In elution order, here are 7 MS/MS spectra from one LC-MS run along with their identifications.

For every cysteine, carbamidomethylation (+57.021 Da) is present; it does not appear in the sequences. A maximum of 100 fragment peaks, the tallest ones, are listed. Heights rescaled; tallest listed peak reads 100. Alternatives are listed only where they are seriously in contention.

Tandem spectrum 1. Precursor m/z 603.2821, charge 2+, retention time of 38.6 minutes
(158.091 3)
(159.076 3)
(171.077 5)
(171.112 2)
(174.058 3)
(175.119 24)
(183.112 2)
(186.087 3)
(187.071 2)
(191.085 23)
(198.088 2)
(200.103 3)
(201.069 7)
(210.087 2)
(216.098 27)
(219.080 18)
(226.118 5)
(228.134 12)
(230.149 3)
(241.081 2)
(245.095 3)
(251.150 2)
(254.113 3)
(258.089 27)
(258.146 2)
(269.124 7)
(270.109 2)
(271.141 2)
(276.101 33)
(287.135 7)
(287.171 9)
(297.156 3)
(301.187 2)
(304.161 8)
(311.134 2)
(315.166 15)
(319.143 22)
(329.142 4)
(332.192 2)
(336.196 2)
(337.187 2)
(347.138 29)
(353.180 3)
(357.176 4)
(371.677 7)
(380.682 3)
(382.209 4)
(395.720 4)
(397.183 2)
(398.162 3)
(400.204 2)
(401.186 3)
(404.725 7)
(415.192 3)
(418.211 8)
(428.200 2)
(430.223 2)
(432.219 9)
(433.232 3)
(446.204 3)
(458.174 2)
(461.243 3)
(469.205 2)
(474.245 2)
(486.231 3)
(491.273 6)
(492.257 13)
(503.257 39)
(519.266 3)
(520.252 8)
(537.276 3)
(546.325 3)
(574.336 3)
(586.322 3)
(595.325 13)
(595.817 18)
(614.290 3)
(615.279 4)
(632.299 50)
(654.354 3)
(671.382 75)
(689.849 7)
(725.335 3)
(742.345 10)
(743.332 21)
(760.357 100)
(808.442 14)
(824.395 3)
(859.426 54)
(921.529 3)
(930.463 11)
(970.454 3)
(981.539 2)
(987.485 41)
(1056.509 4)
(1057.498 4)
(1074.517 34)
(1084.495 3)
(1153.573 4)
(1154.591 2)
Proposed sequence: MSGAVQEAQER
Estimated confidence: secure
Other candidates: none in contention
Source protein: Uncharacterized protein (SPO2779, Q5LPS0); Position in protein: 58-68; Protein's organism: Ruegeria pomeroyi
Annotation: {"175.119": "y1", "304.161": "y2", "432.219": "y3", "503.257": "y4", "632.299": "y5", "760.357": "y6", "380.682": "y6²⁺", "859.426": "y7", "930.463": "y8", "987.485": "y9", "1074.517": "y10", "219.080": "b2", "276.101": "b3", "347.138": "b4", "446.204": "b5", "158.091": "y1-NH3", "287.135": "y2-NH3", "415.192": "y3-NH3", "486.231": "y4-NH3", "614.290": "y5-H2O", "742.345": "y6-H2O", "743.332": "y6-NH3", "371.677": "y6-H2O²⁺", "970.454": "y9-NH3", "1056.509": "y10-H2O", "1057.498": "y10-NH3", "201.069": "b2-H2O", "258.089": "b3-H2O", "428.200": "b5-H2O", "191.085": "a2", "319.143": "a4", "418.211": "a5", "171.112": "internal AV", "198.088": "internal SGA-H2O", "200.103": "internal AQ", "216.098": "internal SGA", "228.134": "internal VQ", "315.166": "internal SGAV", "357.176": "internal VQE"}

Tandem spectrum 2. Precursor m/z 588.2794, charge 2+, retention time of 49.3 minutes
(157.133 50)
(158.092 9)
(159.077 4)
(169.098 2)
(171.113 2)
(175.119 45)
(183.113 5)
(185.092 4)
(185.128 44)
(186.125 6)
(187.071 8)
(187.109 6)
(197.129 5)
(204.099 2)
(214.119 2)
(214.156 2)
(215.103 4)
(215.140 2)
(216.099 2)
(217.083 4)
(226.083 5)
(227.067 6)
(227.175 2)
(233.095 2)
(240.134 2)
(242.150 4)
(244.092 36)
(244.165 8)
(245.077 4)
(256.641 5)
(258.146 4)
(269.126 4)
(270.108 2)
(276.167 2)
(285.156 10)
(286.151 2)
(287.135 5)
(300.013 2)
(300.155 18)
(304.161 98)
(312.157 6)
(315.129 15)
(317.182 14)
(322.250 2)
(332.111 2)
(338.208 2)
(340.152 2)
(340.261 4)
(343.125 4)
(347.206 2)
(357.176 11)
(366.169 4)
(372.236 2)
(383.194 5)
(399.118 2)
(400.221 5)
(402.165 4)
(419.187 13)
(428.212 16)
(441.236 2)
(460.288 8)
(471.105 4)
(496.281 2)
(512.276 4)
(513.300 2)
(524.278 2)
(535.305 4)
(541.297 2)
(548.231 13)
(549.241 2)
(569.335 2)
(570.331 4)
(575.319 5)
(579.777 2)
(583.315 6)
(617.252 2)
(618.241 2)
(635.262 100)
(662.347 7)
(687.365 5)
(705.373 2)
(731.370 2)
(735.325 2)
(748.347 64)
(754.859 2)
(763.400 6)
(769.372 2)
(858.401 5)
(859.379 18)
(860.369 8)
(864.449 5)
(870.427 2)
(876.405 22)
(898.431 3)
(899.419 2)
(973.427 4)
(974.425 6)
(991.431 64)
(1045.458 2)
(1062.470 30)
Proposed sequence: LADQLSEDER
Estimated confidence: secure
Other candidates: none in contention
Source protein: glutaryl-CoA dehydrogenase (ETF) (gcdH, Q5LS15); Position in protein: 28-37; Protein's organism: Ruegeria pomeroyi
Annotation: {"175.119": "y1", "304.161": "y2", "419.187": "y3", "548.231": "y4", "635.262": "y5", "748.347": "y6", "876.405": "y7", "991.431": "y8", "1062.470": "y9", "185.128": "b2", "300.155": "b3", "428.212": "b4", "541.297": "b5", "158.092": "y1-NH3", "286.151": "y2-H2O", "287.135": "y2-NH3", "402.165": "y3-NH3", "617.252": "y5-H2O", "618.241": "y5-NH3", "858.401": "y7-H2O", "859.379": "y7-NH3", "973.427": "y8-H2O", "157.133": "a2", "400.221": "a4", "513.300": "a5", "159.077": "internal AD-CO", "187.071": "internal AD", "214.156": "internal QL-CO", "216.099": "internal DQ-CO", "217.083": "internal SE", "227.067": "internal ED-H2O", "242.150": "internal QL", "244.092": "internal DQ", "245.077": "internal ED", "315.129": "internal ADQ", "332.111": "internal SED", "357.176": "internal DQL"}

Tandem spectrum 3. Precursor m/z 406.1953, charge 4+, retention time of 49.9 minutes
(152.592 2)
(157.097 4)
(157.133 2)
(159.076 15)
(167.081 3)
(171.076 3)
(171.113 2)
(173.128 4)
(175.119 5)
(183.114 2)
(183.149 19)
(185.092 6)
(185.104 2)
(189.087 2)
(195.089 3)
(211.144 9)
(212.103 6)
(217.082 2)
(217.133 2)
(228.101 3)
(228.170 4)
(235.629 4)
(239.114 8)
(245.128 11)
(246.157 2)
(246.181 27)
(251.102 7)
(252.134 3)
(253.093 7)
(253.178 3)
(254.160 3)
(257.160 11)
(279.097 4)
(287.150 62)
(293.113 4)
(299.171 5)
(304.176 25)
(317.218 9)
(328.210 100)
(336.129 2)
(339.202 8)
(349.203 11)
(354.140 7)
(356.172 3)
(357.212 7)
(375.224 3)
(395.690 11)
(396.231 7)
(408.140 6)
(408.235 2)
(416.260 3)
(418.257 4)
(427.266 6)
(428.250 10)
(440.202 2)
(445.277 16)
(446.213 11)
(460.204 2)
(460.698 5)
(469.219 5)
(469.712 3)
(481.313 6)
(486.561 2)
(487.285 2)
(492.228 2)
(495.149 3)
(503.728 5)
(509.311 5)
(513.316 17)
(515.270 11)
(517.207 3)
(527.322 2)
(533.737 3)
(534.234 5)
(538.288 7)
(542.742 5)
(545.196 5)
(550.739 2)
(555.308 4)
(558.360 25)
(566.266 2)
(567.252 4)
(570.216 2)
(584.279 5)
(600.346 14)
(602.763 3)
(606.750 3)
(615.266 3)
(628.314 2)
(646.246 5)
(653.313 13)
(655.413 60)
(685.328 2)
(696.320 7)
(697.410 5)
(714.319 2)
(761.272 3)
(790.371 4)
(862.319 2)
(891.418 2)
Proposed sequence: FRPNTDTHDYEVK
Estimated confidence: secure
Other candidates: none in contention
Source protein: Translation initiation factor IF-3 (infC, Q5LQ58); Position in protein: 101-113; Protein's organism: Ruegeria pomeroyi
Annotation: {"246.181": "y2", "375.224": "y3", "538.288": "y4", "653.313": "y5", "790.371": "y6", "395.690": "y6²⁺", "891.418": "y7", "446.213": "y7²⁺", "503.728": "y8²⁺", "440.202": "y11³⁺", "304.176": "b2", "152.592": "b2²⁺", "515.270": "b4", "542.742": "b9²⁺", "228.170": "y2-H2O", "357.212": "y3-H2O", "602.763": "y10-NH3²⁺", "287.150": "b2-NH3", "714.319": "b6-NH3", "533.737": "b9-H2O²⁺", "534.234": "b9-NH3²⁺", "615.266": "b10-H2O²⁺", "336.129": "internal DTH-H2O", "354.140": "internal DTH", "408.140": "internal DYE", "517.207": "internal THDY", "545.196": "internal HDYE"}

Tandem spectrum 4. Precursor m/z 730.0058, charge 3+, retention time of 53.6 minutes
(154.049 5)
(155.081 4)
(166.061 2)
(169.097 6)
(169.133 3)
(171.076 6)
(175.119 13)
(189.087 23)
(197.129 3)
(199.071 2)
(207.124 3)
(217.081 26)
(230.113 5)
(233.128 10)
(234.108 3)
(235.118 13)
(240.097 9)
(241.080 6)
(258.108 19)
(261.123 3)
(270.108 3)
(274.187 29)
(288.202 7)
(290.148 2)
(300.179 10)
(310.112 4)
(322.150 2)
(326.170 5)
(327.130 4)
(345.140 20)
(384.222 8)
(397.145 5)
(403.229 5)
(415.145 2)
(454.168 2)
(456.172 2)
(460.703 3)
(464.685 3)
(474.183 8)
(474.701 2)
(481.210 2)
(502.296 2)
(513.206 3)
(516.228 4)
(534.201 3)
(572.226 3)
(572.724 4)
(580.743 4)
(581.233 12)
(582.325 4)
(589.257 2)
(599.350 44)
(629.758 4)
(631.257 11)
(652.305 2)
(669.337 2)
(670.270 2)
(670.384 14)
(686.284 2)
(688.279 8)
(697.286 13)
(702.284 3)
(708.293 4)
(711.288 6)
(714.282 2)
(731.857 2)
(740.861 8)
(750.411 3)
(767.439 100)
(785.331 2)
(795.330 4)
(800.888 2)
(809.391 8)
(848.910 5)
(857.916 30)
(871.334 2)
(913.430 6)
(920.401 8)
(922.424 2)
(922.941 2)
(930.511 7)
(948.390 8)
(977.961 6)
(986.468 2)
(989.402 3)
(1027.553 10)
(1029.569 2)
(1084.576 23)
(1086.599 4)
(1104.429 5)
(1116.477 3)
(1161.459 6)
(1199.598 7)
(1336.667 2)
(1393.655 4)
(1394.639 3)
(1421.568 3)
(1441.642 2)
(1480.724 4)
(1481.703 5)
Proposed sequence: SEQEPHSGHDGPYPAPVEVR
Estimated confidence: secure
Other candidates: none in contention
Source protein: Thioesterase family protein (SPO0836, Q5LV66); Position in protein: 2-21; Protein's organism: Ruegeria pomeroyi
Annotation: {"175.119": "y1", "274.187": "y2", "403.229": "y3", "502.296": "y4", "599.350": "y5", "300.179": "y5²⁺", "670.384": "y6", "767.439": "y7", "384.222": "y7²⁺", "930.511": "y8", "1027.553": "y9", "1084.576": "y10", "1199.598": "y11", "1336.667": "y12", "1480.724": "y14", "740.861": "y14²⁺", "809.391": "y15²⁺", "857.916": "y16²⁺", "986.468": "y18²⁺", "217.081": "b2", "345.140": "b3", "474.183": "b4", "708.293": "b6", "795.330": "b7", "989.402": "b9", "1104.429": "b10", "1161.459": "b11", "581.233": "b11²⁺", "629.758": "b12²⁺", "1421.568": "b13", "711.288": "b13²⁺", "582.325": "y5-NH3", "750.411": "y7-NH3", "731.857": "y14-H2O²⁺", "848.910": "y16-H2O²⁺", "913.430": "y17-H2O²⁺", "977.961": "y18-NH3²⁺", "199.071": "b2-H2O", "327.130": "b3-H2O", "456.172": "b4-H2O", "572.226": "b11-H2O²⁺", "702.284": "b13-H2O²⁺", "189.087": "a2", "155.081": "internal GP", "169.097": "internal PA", "169.133": "internal PV-CO", "197.129": "internal PV", "207.124": "internal PH-CO", "230.113": "internal EQ-CO", "233.128": "internal PY-CO", "235.118": "internal PH", "240.097": "internal EQ-H2O", "258.108": "internal EQ", "261.123": "internal PY", "270.108": "internal DGP", "310.112": "internal GHD", "322.150": "internal PHS", "326.170": "internal PVE", "397.145": "internal SGHD", "516.228": "internal PHSGH", "631.257": "internal PHSGHD"}

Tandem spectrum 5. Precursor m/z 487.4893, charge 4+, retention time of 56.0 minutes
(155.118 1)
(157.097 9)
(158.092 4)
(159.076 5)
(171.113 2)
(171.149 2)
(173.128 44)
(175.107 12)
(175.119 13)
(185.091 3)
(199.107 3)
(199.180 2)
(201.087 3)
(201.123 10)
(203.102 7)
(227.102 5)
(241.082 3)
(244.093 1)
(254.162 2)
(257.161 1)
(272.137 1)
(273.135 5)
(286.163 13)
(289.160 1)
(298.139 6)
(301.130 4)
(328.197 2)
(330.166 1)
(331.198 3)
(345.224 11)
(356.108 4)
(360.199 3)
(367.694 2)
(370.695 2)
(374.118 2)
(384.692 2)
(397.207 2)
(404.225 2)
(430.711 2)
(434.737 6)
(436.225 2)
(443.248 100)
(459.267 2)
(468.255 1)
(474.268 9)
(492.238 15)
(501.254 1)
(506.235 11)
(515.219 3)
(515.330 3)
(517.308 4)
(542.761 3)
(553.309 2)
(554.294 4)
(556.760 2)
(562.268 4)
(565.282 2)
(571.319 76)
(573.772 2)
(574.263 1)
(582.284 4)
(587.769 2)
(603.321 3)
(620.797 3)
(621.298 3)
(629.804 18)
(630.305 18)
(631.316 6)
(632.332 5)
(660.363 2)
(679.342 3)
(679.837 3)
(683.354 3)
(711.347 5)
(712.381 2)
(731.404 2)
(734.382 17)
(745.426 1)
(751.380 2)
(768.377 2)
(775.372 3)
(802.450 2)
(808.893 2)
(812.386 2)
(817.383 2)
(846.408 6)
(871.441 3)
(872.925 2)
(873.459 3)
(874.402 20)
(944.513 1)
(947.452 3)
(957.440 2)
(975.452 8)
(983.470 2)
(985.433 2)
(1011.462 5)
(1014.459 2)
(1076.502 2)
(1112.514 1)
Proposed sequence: TTGADDRPVYHYPEAVR
Estimated confidence: secure
Other candidates: none in contention
Source protein: Leucine--tRNA ligase (leuS, Q5LMY0); Position in protein: 586-602; Protein's organism: Ruegeria pomeroyi
Annotation: {"175.119": "y1", "345.224": "y3", "474.268": "y4", "571.319": "y5", "286.163": "y5²⁺", "734.382": "y6", "367.694": "y6²⁺", "871.441": "y7", "436.225": "y7²⁺", "751.380": "y12²⁺", "501.254": "y12³⁺", "808.893": "y13²⁺", "872.925": "y15²⁺", "582.284": "y15³⁺", "203.102": "b2", "1076.502": "b10", "158.092": "y1-NH3", "257.161": "y2-NH3", "328.197": "y3-NH3", "553.309": "y5-H2O", "554.294": "y5-NH3", "185.091": "b2-H2O", "175.107": "a2", "244.093": "internal GAD", "298.139": "internal PEA", "397.207": "internal PEAV", "468.255": "internal DRPV"}
Probable second peptide in the scan: TVEEDPRDLTGAR/3 at m/z 486.91, with b2 201.123, b3 330.166, y4 404.225, y5 517.308, y6 632.332

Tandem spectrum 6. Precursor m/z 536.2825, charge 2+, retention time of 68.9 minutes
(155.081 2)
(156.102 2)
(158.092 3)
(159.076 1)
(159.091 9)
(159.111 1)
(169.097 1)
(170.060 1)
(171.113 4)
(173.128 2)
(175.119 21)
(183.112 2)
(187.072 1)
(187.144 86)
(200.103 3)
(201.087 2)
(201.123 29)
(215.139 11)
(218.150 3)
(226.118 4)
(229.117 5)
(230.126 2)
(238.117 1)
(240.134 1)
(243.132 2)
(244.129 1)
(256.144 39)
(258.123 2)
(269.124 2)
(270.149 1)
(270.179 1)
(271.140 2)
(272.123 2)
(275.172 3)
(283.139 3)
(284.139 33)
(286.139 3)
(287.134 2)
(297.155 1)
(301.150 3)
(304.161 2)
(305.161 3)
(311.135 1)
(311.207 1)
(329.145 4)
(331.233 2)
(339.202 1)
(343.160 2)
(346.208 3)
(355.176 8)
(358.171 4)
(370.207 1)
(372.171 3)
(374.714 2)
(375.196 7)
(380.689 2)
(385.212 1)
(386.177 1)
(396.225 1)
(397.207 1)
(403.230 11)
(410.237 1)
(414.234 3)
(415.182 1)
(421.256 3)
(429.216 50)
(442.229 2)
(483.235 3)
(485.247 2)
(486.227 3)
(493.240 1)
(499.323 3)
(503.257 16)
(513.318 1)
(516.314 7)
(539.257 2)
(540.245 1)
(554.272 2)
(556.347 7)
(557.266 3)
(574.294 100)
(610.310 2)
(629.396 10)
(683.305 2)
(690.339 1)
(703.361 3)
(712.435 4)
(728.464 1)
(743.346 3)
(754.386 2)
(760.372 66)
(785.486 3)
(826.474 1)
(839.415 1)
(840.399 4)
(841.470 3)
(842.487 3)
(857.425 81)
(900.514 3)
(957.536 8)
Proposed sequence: TIPWAQAER
Estimated confidence: secure
Other candidates: none in contention
Source protein: Oligoendopeptidase F (pepF, Q5LTK1); Position in protein: 323-331; Protein's organism: Ruegeria pomeroyi
Annotation: {"175.119": "y1", "304.161": "y2", "375.196": "y3", "503.257": "y4", "574.294": "y5", "760.372": "y6", "380.689": "y6²⁺", "857.425": "y7", "429.216": "y7²⁺", "215.139": "b2", "158.092": "y1-NH3", "287.134": "y2-NH3", "358.171": "y3-NH3", "485.247": "y4-H2O", "486.227": "y4-NH3", "557.266": "y5-NH3", "743.346": "y6-NH3", "839.415": "y7-H2O", "840.399": "y7-NH3", "187.144": "a2", "200.103": "internal AQ", "201.087": "internal AE", "256.144": "internal PW-CO", "258.123": "internal WA", "271.140": "internal AQA", "284.139": "internal PW", "311.135": "internal QAE-H2O", "329.145": "internal QAE", "355.176": "internal PWA", "483.235": "internal PWAQ", "554.272": "internal PWAQA", "159.091": "W immonium"}
Probable second peptide in the scan: IGDGVLIGAGAK/2 at m/z 535.81, with b2 171.113, y2 218.150, y3 275.172, b3 286.139, b4 343.160, y4 346.208, y5 403.230, b5 442.229, y6 516.314, y7 629.396, y8 728.464, y9 785.486, y10 900.514, y11 957.536

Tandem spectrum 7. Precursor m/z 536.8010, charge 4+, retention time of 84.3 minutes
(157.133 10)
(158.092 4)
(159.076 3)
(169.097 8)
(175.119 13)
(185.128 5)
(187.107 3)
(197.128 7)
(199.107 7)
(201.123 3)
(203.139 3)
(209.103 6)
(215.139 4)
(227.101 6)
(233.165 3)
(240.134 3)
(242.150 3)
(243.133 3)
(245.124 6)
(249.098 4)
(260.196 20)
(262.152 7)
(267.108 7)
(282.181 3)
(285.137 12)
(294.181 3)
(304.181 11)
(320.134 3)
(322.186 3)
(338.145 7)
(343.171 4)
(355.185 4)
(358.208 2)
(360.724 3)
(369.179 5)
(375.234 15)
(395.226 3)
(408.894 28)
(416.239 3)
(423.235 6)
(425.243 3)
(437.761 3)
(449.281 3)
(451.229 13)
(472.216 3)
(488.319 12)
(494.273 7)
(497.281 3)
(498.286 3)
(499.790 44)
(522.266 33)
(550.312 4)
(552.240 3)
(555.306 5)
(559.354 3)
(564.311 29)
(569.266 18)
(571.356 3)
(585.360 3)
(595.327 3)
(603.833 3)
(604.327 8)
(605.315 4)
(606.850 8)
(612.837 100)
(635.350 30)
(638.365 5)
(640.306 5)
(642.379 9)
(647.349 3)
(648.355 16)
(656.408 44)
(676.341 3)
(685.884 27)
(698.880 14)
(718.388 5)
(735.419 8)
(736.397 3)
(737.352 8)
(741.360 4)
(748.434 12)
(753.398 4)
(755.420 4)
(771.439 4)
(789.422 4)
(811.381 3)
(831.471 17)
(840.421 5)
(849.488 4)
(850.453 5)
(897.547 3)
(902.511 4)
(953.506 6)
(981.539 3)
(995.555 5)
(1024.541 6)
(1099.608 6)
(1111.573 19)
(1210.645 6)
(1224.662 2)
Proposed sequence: ALEHAILTAPEARDPALLSR
Estimated confidence: secure
Other candidates: none in contention
Source protein: S-methyl-5'-thioadenosine phosphorylase (mtaP, Q5LNZ2); Position in protein: 262-281; Protein's organism: Ruegeria pomeroyi
Annotation: {"175.119": "y1", "262.152": "y2", "375.234": "y3", "488.319": "y4", "559.354": "y5", "656.408": "y6", "771.439": "y7", "499.790": "y9²⁺", "564.311": "y10²⁺", "1224.662": "y11", "612.837": "y11²⁺", "408.894": "y11³⁺", "648.355": "y12²⁺", "698.880": "y13²⁺", "755.420": "y14²⁺", "185.128": "b2", "451.229": "b4", "522.266": "b5", "635.350": "b6", "748.434": "b7", "849.488": "b8", "425.243": "b8²⁺", "158.092": "y1-NH3", "245.124": "y2-NH3", "358.208": "y3-NH3", "981.539": "y9-NH3", "555.306": "y10-H2O²⁺", "603.833": "y11-H2O²⁺", "604.327": "y11-NH3²⁺", "831.471": "b8-H2O", "416.239": "b8-H2O²⁺", "902.511": "b9-H2O", "157.133": "a2", "423.235": "a4", "494.273": "a5", "169.097": "internal AP", "197.128": "internal LT-H2O", "199.107": "internal PE-CO", "201.123": "internal LS", "209.103": "internal HA", "215.139": "internal LT", "227.101": "internal PE", "243.133": "internal LE", "249.098": "internal EH-H2O", "267.108": "internal EH", "282.181": "internal PAL", "320.134": "internal EHA-H2O", "322.186": "internal HAI", "338.145": "internal EHA", "343.171": "internal ARD", "369.179": "internal APEA", "472.216": "internal EARD", "569.266": "internal PEARD"}

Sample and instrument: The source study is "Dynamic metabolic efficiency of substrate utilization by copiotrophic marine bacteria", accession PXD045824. The study's record names Alteromonas macleodii and Ruegeria pomeroyi DSS-3. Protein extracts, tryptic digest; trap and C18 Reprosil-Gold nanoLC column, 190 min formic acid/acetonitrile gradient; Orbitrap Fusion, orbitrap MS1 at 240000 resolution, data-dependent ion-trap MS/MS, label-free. Conditions of this sample: strain: DSS-3; material: cells; medium: acetate. The peptides result from digestion with trypsin. Spectra were acquired on Orbitrap Fusion.